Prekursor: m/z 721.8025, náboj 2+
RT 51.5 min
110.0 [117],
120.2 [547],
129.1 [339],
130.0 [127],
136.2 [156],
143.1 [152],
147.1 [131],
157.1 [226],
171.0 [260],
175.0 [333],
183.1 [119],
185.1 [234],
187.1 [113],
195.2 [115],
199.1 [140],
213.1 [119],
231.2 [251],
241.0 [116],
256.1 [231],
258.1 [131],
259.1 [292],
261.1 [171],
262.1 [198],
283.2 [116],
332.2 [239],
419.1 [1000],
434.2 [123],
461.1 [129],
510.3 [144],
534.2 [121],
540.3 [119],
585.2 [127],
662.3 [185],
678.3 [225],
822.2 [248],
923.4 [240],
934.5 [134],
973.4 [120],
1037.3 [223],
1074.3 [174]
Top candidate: EEFNTC(cam)QDPFR [near certain, 99%]
Molecular formula: C61H87N17O22S
Matched intensity: 46%
Bond coverage: 8 of 10
Stretches of unproven order: P9-F10
Interpreted peaks:
imm F: 120.2
y1-H2O+: 157.1
y1+: 175.0
a2+: 231.2
b2-H2O+: 241.0
b2+: 259.1
y3+: 419.1
y4+: 534.2
y5+: 662.3
y6+: 822.2
y7+: 923.4
y8+: 1037.3

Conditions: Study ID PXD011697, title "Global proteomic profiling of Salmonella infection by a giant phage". Species of origin: Salmonella phage SPN3US. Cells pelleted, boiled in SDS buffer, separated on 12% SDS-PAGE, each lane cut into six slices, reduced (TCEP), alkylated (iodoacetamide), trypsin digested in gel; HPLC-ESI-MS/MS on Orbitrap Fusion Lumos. Experimental condition: material: cells; medium: M9CA medium with glucose. The proteins underwent trypsin digestion. Source instrument: Orbitrap Fusion Lumos. Low-resolution MS/MS; allow 0.5 m/z on fragment masses.